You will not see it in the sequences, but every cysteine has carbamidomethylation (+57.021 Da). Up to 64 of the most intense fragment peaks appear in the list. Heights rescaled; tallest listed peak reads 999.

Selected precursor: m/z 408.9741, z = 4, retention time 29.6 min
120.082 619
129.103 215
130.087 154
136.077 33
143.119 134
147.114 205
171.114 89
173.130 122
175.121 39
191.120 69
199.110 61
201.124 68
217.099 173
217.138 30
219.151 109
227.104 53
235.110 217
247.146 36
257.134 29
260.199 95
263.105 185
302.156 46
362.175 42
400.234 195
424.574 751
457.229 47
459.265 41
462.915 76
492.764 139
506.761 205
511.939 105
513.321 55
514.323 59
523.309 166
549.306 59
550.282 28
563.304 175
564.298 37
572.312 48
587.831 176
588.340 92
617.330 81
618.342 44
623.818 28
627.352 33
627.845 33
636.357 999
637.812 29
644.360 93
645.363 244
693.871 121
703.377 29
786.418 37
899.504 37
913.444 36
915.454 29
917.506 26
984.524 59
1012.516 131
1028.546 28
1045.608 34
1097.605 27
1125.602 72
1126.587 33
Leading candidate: VFDPEKERESGVLK 99%
Formula: C72H117N19O24
Calculated monoisotopic mass: 1631.8519 Da
Explained intensity: 61%
Bond coverage: 9 of 13
From protein: Non-structural maintenance of chromosomes element 1 homolog (NSMCE1, Q8WV22)
Location: 242-255
Stretches of unproven order: E7-G11
Matched peaks:
636.36: y11^2+
424.57: y11^3+
120.08: imm(F)
235.11: int FD-CO
129.10: y1-H2O
147.11: y1
263.11: int FD
587.83: y10^2+
523.31: y9^2+
130.09: y1-NH3
693.87: y12^2+
219.15: a2
511.94: y13^3+
260.20: y2
462.92: y12^3+
199.11: int PE-CO
227.10: int PE
362.18: b3
459.27: y8^2+
899.50: y8-H2O
247.15: b2
1045.61: y9
627.85: y11-NH3^2+
627.35: y11-H2O^2+
637.81: b11^2+
917.51: y8

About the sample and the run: The sample was sourced from Homo sapiens. Digestion was done with trypsin. Dissociation method: HCD.